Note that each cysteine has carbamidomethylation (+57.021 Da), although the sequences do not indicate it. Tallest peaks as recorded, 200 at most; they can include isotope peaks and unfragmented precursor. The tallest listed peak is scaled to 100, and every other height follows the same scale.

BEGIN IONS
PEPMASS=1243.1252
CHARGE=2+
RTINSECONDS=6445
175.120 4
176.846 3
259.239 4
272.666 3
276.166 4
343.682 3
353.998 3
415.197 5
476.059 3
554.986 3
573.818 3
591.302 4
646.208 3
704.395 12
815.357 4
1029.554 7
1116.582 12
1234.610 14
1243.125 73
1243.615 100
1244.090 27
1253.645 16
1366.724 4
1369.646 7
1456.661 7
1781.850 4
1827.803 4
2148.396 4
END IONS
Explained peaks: 175.120 y1 +R; 276.166 y2 +T; 591.302 y5 +SVE; 704.395 y6 +L; 1029.554 y9 +PID; 1116.582 y10 +S; 1253.645 y11 +H; 1366.724 y12 +L; 415.197 b3 +DLW; 1369.646 b12; 1456.661 b13 +S; 1781.850 b16 +PID; 1234.610 parent-NH3²⁺; 1243.125 parent²⁺
Peptide candidates:
1) DLWVASSCSLLHSPIDLSVETR [highly likely, 90%]
PTMs: only the fixed ones; Matched intensity: 51%; Backbone bonds with an ion: 9 of 21; Source protein: 5-methyltetrahydropteroyltriglutamate--homocysteine methyltransferase (metE, Q8X8L5); Residues: 316-337; Organism: Escherichia coli; Precursor neutral mass: 2484.236 Da; Residues the ladder does not order: D1-W3, V4-L10, P14-D16, S18-E20

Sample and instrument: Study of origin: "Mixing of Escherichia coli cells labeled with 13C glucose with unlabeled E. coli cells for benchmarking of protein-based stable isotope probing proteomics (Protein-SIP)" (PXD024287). Sample origin: Escherichia coli. Sample details: strain: K-12; material: cell pellet; medium: M9 minimal medium with glucose. Proteolytic enzyme: trypsin. The instrument in this experiment was Q Exactive Plus; ions were fragmented by HCD.